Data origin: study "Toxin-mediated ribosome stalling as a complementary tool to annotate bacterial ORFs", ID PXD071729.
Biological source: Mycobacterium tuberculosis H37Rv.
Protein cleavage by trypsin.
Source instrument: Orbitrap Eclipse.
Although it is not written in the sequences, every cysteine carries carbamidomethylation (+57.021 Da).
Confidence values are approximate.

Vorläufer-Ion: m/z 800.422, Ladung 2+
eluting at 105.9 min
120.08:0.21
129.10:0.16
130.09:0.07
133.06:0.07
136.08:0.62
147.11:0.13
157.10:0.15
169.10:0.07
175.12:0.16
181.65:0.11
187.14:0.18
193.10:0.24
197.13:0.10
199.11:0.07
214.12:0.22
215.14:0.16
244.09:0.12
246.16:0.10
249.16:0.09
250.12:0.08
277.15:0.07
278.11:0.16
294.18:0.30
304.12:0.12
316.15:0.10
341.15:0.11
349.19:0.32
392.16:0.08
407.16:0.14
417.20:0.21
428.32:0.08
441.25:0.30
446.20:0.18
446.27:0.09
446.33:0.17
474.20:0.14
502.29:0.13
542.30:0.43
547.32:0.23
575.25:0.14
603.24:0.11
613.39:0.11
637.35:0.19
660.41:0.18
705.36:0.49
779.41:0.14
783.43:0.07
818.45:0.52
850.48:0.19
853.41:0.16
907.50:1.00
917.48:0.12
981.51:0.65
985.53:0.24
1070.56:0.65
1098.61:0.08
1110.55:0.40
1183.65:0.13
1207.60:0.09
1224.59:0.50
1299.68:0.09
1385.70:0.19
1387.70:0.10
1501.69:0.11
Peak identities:
- y1 +R, 175.12
- y2 +A, 246.16
- y4 +TV, 446.27
- y5 +T, 547.32
- y6 +L, 660.41
- y7 +W[+3.9949], 850.48
- y8 +G, 907.50
- y9 +Y, 1070.56
- y10 +L, 1183.65
- y12 +SD, 1385.70
- b2 +LT, 215.14
- b4 +SD, 417.20
- b2-H2O, 197.13
- a2, 187.14
- internal-TSD, 304.12
- internal-SDL, 316.15
- imm. Y, 136.08
Plausible peptides: {"LTSDLYGW[+3.9949]LTTVAR": "90%"}
Calculated mass: 1598.8304 Da | Matched intensity: 34% | Cleavages seen: 10 of 13 | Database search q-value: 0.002 | From protein: Conserved protein (Rv3369, O50398) | Location: 21-34 | Neutral mass: 1598.829 Da | Order taken from the database: L1-T2, S3-D4, T11-V12